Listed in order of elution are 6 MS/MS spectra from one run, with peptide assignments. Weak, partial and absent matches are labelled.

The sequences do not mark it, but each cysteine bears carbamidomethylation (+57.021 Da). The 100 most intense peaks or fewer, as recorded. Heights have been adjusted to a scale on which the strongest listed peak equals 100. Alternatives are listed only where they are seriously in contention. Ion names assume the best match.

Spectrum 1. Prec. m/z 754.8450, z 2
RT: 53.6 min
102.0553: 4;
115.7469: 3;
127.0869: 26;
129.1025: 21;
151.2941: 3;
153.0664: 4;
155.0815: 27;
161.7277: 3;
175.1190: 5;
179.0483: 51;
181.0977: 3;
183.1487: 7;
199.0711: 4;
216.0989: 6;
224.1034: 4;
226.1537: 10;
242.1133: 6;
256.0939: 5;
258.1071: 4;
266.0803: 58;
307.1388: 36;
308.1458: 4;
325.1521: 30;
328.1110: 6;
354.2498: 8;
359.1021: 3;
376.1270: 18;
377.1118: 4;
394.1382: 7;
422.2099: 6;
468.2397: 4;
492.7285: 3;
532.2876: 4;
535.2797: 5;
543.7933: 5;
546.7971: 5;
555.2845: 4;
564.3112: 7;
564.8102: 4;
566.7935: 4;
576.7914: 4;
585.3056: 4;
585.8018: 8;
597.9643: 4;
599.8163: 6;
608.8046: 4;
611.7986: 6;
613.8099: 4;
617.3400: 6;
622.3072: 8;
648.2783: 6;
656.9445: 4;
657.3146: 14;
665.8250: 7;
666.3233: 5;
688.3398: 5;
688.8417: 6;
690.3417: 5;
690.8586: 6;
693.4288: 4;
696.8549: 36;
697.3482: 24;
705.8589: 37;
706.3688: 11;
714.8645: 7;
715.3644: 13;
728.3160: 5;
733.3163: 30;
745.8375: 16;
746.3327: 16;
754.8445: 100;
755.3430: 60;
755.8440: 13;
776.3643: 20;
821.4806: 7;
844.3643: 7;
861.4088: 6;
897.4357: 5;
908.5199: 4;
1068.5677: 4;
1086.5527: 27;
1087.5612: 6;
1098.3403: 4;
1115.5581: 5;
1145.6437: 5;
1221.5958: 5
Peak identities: 102.0553 -> immonium E, 127.0869 -> a2, 155.0815 -> b2, 179.0483 -> y1, 216.0989 -> internal QS, 224.1034 -> b3-H2O, 226.1537 -> internal PK, 242.1133 -> b3, 258.1071 -> internal EQ, 266.0803 -> y2, 325.1521 -> b4-H3PO4, 354.2498 -> internal PKK, 376.1270 -> y3-H2O, 377.1118 -> y3-NH3, 394.1382 -> y3, 422.2099 -> b5-H3PO4, 535.2797 -> y9-NH3(2+), 585.3056 -> y10-H3PO4(2+), 622.3072 -> b11(2+), 648.2783 -> b6, 657.3146 -> b12-NH3(2+), 665.8250 -> b12(2+), 666.3233 -> b12(2+) 13C, 693.4288 -> internal PKKPLE, 705.8589 -> prec-H3PO4(2+), 733.3163 -> y6, 745.8375 -> prec-H2O(2+), 746.3327 -> prec-H2O(2+) 13C, 754.8445 -> prec(2+), 755.3430 -> prec(2+) 13C, 755.8440 -> prec(2+) 13C2, 776.3643 -> b7, 861.4088 -> y7, 1086.5527 -> y9, 1087.5612 -> a10, 1115.5581 -> b10, 1145.6437 -> b11-H3PO4
Top candidate: GPST[+79.9663]PKKPLEQSC
Conf.: 98%
Modifications: phosphorylation on T4
Protein match: Isoform 4 of Ubiquitin carboxyl-terminal hydrolase 15 (USP15, Q9Y4E8-4)

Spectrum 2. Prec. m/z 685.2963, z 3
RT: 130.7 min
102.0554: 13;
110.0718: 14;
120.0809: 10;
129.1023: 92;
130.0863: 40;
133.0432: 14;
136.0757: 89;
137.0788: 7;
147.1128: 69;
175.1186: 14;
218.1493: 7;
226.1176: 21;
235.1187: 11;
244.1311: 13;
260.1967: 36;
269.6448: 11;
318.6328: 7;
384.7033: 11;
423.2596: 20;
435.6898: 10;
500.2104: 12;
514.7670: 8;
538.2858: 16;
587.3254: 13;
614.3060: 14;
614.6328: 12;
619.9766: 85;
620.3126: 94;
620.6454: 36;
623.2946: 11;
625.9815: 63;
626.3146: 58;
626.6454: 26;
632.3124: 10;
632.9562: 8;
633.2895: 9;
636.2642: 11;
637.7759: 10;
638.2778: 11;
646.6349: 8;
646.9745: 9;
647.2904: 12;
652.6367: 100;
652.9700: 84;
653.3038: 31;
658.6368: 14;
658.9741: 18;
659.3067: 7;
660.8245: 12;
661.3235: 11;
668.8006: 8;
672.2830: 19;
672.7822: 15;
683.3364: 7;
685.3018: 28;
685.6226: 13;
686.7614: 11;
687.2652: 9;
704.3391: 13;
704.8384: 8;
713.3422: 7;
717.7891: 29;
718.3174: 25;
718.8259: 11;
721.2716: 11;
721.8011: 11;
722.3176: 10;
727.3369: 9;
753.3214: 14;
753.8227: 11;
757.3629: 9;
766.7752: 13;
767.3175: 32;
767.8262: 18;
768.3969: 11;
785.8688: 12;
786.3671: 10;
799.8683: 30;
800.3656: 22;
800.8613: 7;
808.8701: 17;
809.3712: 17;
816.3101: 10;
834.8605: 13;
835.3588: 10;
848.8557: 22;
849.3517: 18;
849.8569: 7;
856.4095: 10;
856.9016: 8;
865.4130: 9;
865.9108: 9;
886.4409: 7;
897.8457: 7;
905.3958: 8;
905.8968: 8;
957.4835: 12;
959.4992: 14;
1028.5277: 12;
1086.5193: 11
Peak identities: 102.0554 -> immonium E, 110.0718 -> immonium H, 120.0809 -> immonium F, 129.1023 -> y1-H2O, 130.0863 -> y1-NH3, 133.0432 -> immonium C(cam), 136.0757 -> immonium Y, 137.0788 -> immonium Y 13C, 147.1128 -> y1, 260.1967 -> y2, 318.6328 -> b5-H3PO4(2+), 423.2596 -> y3, 435.6898 -> b7-H3PO4(2+), 500.2104 -> b8-H3PO4(2+), 636.2642 -> b5-H3PO4, 637.7759 -> b11-H3PO4(2+), 638.2778 -> b11-H3PO4(2+) 13C, 652.6367 -> prec-H3PO4(3+), 652.9700 -> prec-H3PO4(3+) 13C, 653.3038 -> prec-H3PO4(3+) 13C2, 660.8245 -> y11(2+), 661.3235 -> y11(2+) 13C, 717.7891 -> b12-H3PO4(2+), 766.7752 -> b12(2+), 767.3175 -> b13-H3PO4(2+), 767.8262 -> b13-H3PO4(2+) 13C, 816.3101 -> b13(2+), 848.8557 -> b14-H3PO4(2+), 849.3517 -> b14-H3PO4(2+) 13C, 849.8569 -> b14-H3PO4(2+) 13C2, 886.4409 -> y7, 897.8457 -> b14(2+), 905.3958 -> b15-H3PO4(2+), 905.8968 -> b15-H3PO4(2+) 13C, 957.4835 -> y8, 1086.5193 -> y9
Top candidate: SRS[+79.9663]RS[+79.9663]PHEAGFCVYLK
Conf.: 40%
Not ruled out: S[+79.9663]RSRS[+79.9663]PHEAGFCVYLK [40%]; S[+79.9663]RS[+79.9663]RSPHEAGFCVYLK [20%]
Protein match: RNA-binding protein 12 (RBM12, Q9NTZ6)

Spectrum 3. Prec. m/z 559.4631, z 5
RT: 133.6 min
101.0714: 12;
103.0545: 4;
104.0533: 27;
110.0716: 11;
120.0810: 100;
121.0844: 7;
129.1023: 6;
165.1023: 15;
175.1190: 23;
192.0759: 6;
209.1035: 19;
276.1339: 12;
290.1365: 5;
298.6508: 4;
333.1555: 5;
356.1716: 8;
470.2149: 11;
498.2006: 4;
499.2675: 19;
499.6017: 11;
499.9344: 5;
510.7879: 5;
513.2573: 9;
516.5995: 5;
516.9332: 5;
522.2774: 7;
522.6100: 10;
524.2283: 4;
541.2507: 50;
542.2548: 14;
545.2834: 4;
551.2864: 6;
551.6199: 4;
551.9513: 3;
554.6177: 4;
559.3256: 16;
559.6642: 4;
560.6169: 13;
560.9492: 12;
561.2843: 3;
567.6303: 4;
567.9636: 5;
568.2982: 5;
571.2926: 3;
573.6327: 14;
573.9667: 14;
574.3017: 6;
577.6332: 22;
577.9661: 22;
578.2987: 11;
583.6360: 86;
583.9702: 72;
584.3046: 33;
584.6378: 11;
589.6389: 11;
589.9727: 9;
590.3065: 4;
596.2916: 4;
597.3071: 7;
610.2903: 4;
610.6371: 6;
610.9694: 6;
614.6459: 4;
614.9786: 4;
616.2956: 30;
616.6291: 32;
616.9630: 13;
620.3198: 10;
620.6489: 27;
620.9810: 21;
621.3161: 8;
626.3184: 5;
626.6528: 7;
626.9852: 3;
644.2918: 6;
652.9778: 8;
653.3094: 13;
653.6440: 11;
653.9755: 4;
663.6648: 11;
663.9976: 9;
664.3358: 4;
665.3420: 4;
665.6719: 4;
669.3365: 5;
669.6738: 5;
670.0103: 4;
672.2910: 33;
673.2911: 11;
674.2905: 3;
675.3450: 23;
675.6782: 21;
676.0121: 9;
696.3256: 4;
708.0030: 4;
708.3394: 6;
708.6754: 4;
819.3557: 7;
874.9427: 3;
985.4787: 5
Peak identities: 101.0714 -> immonium Q, 104.0533 -> immonium M, 110.0716 -> immonium H, 120.0810 -> immonium F, 121.0844 -> immonium F 13C, 175.1190 -> y1, 209.1035 -> b2, 276.1339 -> internal FQ, 333.1555 -> internal FNA, 356.1716 -> b3, 470.2149 -> b4, 499.2675 -> y13(3+), 499.6017 -> y13(3+) 13C, 499.9344 -> y13(3+) 13C2, 513.2573 -> a5, 524.2283 -> b5-NH3, 541.2507 -> b5, 542.2548 -> b5 13C, 571.2926 -> y10(2+), 597.3071 -> y5, 616.2956 -> y16(3+), 616.6291 -> y16(3+) 13C, 616.9630 -> y16(3+) 13C2, 672.2910 -> b6, 673.2911 -> b6 13C, 674.2905 -> b6 13C2, 708.0030 -> y18(3+), 708.3394 -> y18(3+) 13C, 708.6754 -> y18(3+) 13C2, 819.3557 -> b7, 874.9427 -> y16-H3PO4(2+), 985.4787 -> y9
Top candidate: AHFNAMFQPSS[+79.9663]PTRRPGFSPTSHR
Conf.: 65%
Not ruled out: AHFNAMFQPS[+79.9663]SPTRRPGFSPTSHR [20%]; AHFNAMFQPSSPT[+79.9663]RRPGFSPTSHR [10%]
Protein match: General transcription factor 3C polypeptide 2 (GTF3C2, Q8WUA4)

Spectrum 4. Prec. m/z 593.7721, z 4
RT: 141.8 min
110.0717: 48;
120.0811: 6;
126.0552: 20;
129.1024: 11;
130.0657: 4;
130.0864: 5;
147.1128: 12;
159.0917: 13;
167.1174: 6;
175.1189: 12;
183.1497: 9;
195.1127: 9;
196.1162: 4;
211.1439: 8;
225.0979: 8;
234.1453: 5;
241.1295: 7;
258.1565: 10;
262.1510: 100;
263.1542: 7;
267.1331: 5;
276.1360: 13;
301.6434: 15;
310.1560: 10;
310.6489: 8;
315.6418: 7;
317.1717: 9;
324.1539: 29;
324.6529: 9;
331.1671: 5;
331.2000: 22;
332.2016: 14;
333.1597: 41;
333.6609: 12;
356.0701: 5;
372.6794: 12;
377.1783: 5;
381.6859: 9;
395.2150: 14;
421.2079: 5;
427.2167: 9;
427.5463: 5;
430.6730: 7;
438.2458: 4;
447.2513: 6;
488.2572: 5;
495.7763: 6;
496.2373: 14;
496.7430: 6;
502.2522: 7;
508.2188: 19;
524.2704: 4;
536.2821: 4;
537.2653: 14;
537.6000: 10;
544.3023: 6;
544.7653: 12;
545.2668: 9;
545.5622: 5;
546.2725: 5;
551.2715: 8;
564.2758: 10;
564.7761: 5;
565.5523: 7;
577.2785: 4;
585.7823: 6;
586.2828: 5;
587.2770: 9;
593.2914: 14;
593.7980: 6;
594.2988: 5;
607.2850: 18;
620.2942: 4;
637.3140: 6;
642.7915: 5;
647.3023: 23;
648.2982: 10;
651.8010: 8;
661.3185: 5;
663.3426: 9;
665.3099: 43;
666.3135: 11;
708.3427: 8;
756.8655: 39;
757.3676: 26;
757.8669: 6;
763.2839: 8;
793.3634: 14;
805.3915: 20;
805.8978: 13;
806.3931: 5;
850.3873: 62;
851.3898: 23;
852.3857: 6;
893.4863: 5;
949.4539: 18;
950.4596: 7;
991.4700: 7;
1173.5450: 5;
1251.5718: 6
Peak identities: 110.0717 -> immonium H, 159.0917 -> immonium W, 167.1174 -> internal PP-CO, 175.1189 -> y1, 183.1497 -> internal PL-CO, 195.1127 -> internal PP, 211.1439 -> internal PL, 225.0979 -> internal HS, 241.1295 -> b2-NH3, 258.1565 -> b2, 262.1510 -> y2, 263.1542 -> y2 13C, 276.1360 -> b5-H3PO4(2+), 333.1597 -> b6-H3PO4(2+), 333.6609 -> b6-H3PO4(2+) 13C, 377.1783 -> y3, 381.6859 -> b7-H3PO4(2+), 395.2150 -> b3, 427.2167 -> internal PLES, 430.6730 -> b7(2+), 508.2188 -> y4, 524.2704 -> internal PPLES, 537.2653 -> y14(3+), 537.6000 -> y14(3+) 13C, 551.2715 -> b5-H3PO4, 564.2758 -> internal PLESH, 587.2770 -> y10(2+), 607.2850 -> y5, 642.7915 -> y11-H2O(2+), 651.8010 -> y11(2+), 663.3426 -> internal PLESHV, 665.3099 -> b6-H3PO4, 666.3135 -> b6-H3PO4 13C, 708.3427 -> y12(2+), 756.8655 -> y13(2+), 757.3676 -> y13(2+) 13C, 757.8669 -> y13(2+) 13C2, 763.2839 -> b6, 793.3634 -> y6, 805.3915 -> y14(2+), 805.8978 -> y14(2+) 13C, 806.3931 -> y14(2+) 13C2, 850.3873 -> y7, 851.3898 -> y7 13C, 852.3857 -> y7 13C2, 949.4539 -> y8, 950.4596 -> y8 13C, 1173.5450 -> y10
Top candidate: TRHSS[+79.9663]NPPLESHVGWVMDSR
Conf.: 55%
Not ruled out: TRHS[+79.9663]SNPPLESHVGWVMDSR [45%]
Protein match: La-related protein 1 (LARP1, Q6PKG0)

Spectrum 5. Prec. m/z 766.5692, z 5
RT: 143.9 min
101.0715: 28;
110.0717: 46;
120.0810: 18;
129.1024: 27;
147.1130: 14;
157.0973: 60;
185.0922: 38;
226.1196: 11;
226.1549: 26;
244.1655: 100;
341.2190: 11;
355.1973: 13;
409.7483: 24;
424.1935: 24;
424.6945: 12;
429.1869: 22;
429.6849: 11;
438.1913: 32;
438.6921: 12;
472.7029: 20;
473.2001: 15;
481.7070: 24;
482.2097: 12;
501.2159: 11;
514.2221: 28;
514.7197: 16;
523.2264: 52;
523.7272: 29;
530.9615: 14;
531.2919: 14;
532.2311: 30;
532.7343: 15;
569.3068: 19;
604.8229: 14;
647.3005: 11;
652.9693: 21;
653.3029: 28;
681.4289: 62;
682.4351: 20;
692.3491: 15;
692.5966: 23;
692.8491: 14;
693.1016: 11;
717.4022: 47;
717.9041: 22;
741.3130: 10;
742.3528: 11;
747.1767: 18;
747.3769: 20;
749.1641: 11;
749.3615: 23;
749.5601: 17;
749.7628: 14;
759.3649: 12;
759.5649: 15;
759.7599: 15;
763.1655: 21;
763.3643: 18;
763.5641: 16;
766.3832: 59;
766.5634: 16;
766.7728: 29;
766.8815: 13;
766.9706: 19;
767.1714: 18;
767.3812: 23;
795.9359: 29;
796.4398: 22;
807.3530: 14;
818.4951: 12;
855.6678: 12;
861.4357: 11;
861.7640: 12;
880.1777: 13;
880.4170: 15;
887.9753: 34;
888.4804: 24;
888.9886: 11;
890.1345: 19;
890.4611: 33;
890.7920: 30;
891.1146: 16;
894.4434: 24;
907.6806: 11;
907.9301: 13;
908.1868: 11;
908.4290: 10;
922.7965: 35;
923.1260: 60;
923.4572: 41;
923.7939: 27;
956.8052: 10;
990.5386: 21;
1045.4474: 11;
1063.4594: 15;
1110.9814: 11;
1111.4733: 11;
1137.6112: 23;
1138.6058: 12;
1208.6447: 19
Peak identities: 101.0715 -> immonium Q, 110.0717 -> immonium H, 120.0810 -> immonium F, 129.1024 -> y1-H2O, 147.1130 -> y1, 157.0973 -> a2, 185.0922 -> b2, 226.1196 -> internal PQ, 226.1549 -> y2-H2O, 244.1655 -> y2, 341.2190 -> y6(2+), 355.1973 -> y3-NH3, 409.7483 -> y7(2+), 429.1869 -> b8-H2O(2+), 429.6849 -> b8-H2O(2+) 13C, 438.1913 -> b8(2+), 438.6921 -> b8(2+) 13C, 472.7029 -> b9-H2O(2+), 473.2001 -> b9-H2O(2+) 13C, 481.7070 -> b9(2+), 482.2097 -> b9(2+) 13C, 514.2221 -> b5, 523.2264 -> b10-H2O(2+), 523.7272 -> b10-H2O(2+) 13C, 530.9615 -> y15(3+), 531.2919 -> y15(3+) 13C, 532.2311 -> b10(2+), 532.7343 -> b10(2+) 13C, 569.3068 -> y10(2+), 604.8229 -> y11(2+), 681.4289 -> y6, 682.4351 -> y6 13C, 749.1641 -> y35(5+), 749.3615 -> y35(5+) 13C, 749.5601 -> y35(5+) 13C2, 749.7628 -> y35(5+) 13C3, 763.1655 -> prec-NH3(5+), 763.3643 -> prec-NH3(5+) 13C, 763.5641 -> prec-NH3(5+) 13C2, 766.5634 -> prec(5+), 795.9359 -> y15(2+), 796.4398 -> y15(2+) 13C, 818.4951 -> y7, 861.4357 -> y24(3+), 861.7640 -> y24(3+) 13C, 887.9753 -> y17(2+), 888.4804 -> y17(2+) 13C, 888.9886 -> y17(2+) 13C2, 922.7965 -> y26(3+), 923.1260 -> y26(3+) 13C, 923.4572 -> y26(3+) 13C2, 923.7939 -> y26(3+) 13C3, 990.5386 -> y9, 1045.4474 -> b10-H2O, 1063.4594 -> b10, 1110.9814 -> b21-H2O(2+), 1111.4733 -> b21-H2O(2+) 13C, 1137.6112 -> y10, 1138.6058 -> y10 13C, 1208.6447 -> y11
Top candidate: SPQNSHSHSTPSSSVRPNS[+79.9663]PSPTALAFGDHPIVQPK
Conf.: 60%
Not ruled out: SPQNSHSHSTPSS[+79.9663]SVRPNSPSPTALAFGDHPIVQPK [15%]; SPQNSHSHSTPSSS[+79.9663]VRPNSPSPTALAFGDHPIVQPK [10%]; SPQNSHSHSTPS[+79.9663]SSVRPNSPSPTALAFGDHPIVQPK [5%]
Protein match: Serine/threonine-protein kinase tousled-like 1 (TLK1, Q9UKI8)

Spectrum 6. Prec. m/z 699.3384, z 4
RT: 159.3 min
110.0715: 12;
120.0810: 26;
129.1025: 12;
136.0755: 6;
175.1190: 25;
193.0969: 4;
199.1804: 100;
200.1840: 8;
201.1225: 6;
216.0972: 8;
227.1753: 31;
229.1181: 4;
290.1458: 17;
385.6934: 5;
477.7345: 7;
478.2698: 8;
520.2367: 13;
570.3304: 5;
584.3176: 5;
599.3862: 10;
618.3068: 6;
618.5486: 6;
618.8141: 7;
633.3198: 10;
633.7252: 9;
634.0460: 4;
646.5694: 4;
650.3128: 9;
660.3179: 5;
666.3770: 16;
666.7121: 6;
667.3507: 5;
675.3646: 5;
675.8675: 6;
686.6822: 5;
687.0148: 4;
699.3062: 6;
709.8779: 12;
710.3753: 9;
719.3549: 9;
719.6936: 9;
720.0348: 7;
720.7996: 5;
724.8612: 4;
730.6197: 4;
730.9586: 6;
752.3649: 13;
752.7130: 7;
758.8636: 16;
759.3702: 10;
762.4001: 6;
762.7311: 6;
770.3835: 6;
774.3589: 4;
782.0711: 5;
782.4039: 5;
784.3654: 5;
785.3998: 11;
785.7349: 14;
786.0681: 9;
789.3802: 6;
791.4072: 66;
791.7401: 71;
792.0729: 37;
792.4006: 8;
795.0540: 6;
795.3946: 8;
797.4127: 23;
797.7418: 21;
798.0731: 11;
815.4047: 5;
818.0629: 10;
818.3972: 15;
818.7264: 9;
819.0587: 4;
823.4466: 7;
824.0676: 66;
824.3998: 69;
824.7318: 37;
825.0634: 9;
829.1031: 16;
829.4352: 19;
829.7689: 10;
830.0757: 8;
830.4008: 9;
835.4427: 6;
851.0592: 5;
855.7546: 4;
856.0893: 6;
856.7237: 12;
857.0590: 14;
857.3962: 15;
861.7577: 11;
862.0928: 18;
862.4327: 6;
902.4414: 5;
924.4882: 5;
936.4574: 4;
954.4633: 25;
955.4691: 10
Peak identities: 110.0715 -> immonium H, 175.1190 -> y1, 199.1804 -> a2, 200.1840 -> a2 13C, 227.1753 -> b2, 290.1458 -> y2, 385.6934 -> y6(2+), 477.7345 -> y8(2+), 520.2367 -> y4, 633.3198 -> y5, 752.3649 -> y6-H2O, 770.3835 -> y6, 856.7237 -> y21(3+), 857.0590 -> y21(3+) 13C, 857.3962 -> y21(3+) 13C2, 936.4574 -> y8-H2O, 954.4633 -> y8, 955.4691 -> y8 13C
Top candidate: LLSQVVRPQES[+79.9663]RSLS[+79.9663]PSHLTEDR
Conf.: 40%
Not ruled out: LLSQVVRPQESRS[+79.9663]LS[+79.9663]PSHLTEDR [40%]; LLS[+79.9663]QVVRPQESRSLS[+79.9663]PSHLTEDR [5%]
Protein match: Zinc finger CCCH domain-containing protein 13 (ZC3H13, Q5T200)

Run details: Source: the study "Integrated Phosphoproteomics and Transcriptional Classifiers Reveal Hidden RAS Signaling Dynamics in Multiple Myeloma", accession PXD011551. The sample material stems from Homo sapiens. Experimental condition: health: multiple myeloma; strain: MM.1S; extract: phosphopeptide enrichment (Fe3+-IMAC). Cleaved with trypsin. Peptides were fragmented with HCD and the spectra were recorded on Q Exactive Plus.